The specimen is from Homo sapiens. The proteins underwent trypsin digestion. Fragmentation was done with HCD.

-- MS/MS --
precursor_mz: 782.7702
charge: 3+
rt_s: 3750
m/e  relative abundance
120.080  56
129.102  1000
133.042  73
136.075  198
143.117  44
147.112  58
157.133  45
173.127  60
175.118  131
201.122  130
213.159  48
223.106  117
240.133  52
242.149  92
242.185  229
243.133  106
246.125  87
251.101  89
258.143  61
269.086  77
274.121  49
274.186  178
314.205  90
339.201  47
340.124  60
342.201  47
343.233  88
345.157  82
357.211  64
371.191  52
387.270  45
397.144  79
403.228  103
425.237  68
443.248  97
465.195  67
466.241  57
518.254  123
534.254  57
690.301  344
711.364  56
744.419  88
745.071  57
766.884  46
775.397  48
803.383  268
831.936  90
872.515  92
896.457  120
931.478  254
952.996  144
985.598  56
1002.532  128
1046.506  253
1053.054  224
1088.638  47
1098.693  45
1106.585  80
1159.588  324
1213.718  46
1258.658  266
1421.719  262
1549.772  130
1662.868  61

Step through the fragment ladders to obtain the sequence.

A precursor at m/z 782.7702 with charge 3+ means a neutral mass of 2345.289 Da.

y-ion series, C-terminus onward, starting at 19.018 (water plus a proton):
y1 175.118: +156.100 = R
y2 274.186: +99.068 = V
y3 403.228: +129.042 = E
y4 518.254: +115.026 = D
y6 690.301: +172.047 = a gap consistent with D + G
y7 803.383: +113.082 = L/I
y8 931.478: +128.095 = K
y9 1046.506: +115.028 = D
y10 1159.588: +113.082 = L/I
y11 1258.658: +99.070 = V
y12 1421.719: +163.061 = Y
y13 1549.772: +128.053 = Q
y14 1662.868: +113.096 = L/I
MH+ - last y ion: 683.43 = an open gap

Start at 1.007 (a proton) and follow the b series from the N-terminus:
b2 242.185: +241.178 = a gap consistent with K + L/I
b3 343.233: +101.048 = T
b? 1088.638: +745.405 = an open gap

Across the two ladders, b 343.233 to the complement of y 1662.868: 341.20 = an open gap

Sequence with mass gaps: {241.178}T{341.20}LQYVLDKL{172.047}DEVR. L is written for L/I.

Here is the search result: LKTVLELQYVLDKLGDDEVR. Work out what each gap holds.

241.178: LK, 241.179 by calculation
341.20: VLE, 341.195 by calculation
172.047: GD, 172.048 by calculation
Its calculated mass is 2345.284 Da, and the precursor gives 2345.289.

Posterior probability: 0.99
Marked peaks: imm. Y 136.075 | TV-28 internal 173.127 | y1 175.118 | TV internal 201.122 | VL internal 213.159 | LQ internal 242.149 | b2 242.185 | LE internal 243.133 | y2 274.186 | TVL internal 314.205 | VLE internal 342.201 | b3 343.233 | LDK internal 357.211 | ELQ internal 371.191 | y3 403.228 | TVLE internal 443.248 | y8^2 466.241 | y4 518.254 | ELQY internal 534.254 | y6 690.301 | y12^2 711.364 | y19^3 745.071 | y13-17^2 766.884 | y13^2 775.397 | y7 803.383 | y14^2 831.936 | y15^2 896.457 | y8 931.478 | y16^2 952.996 | y17^2 1002.532 | y9 1046.506 | y18^2 1053.054 | b9 1088.638 | y10 1159.588 | y11 1258.658 | y12 1421.719 | y13 1549.772 | y14 1662.868